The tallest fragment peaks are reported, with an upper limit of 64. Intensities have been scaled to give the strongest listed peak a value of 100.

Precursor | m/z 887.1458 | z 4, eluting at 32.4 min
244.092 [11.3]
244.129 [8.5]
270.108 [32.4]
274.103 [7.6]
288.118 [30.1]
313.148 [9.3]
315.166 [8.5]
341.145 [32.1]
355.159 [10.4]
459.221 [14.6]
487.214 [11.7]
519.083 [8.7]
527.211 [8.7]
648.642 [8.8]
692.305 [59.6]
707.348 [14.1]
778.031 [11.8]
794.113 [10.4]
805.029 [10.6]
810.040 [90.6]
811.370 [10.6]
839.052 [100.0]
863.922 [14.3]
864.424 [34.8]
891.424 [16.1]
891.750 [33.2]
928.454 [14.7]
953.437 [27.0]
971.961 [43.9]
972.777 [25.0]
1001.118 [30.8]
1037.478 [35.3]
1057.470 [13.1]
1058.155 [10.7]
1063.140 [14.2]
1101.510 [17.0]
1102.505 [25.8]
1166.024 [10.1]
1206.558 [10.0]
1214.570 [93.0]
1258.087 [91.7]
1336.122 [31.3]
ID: ADTAGESGGEGVSPEQMSEGEKGEETSPQQRPQR, high, 90%
Modifications: none | Calculated monoisotopic mass: 3544.5608 Da | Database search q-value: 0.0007
Explained peaks: 839.052 is y22+++, 1214.570 is y21++, 1258.087 is y22++, 810.040 is y21+++, 971.961 is y17++, 1037.478 is y18++, 270.108 is b3-H2O, 341.145 is b4-H2O, 1336.122 is y24++, 1001.118 is y28+++, 288.118 is b3, 1101.510 is y19++, 928.454 is y16++, 863.922 is y15++, 1063.140 is y30+++, 244.092 is int. GGE, 355.159 is int. PEQ, 1166.024 is y20++, 313.148 is int. SPQ, 527.211 is b6-H2O, 244.129 is int. GVS, 315.166 is int. GEK, 274.103 is int. GES

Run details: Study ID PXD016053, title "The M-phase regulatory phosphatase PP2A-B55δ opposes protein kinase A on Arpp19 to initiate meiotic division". The sample analysed here came from Xenopus laevis. Proteins were subjected to digestion with trypsin. Spectra from Q Exactive Plus.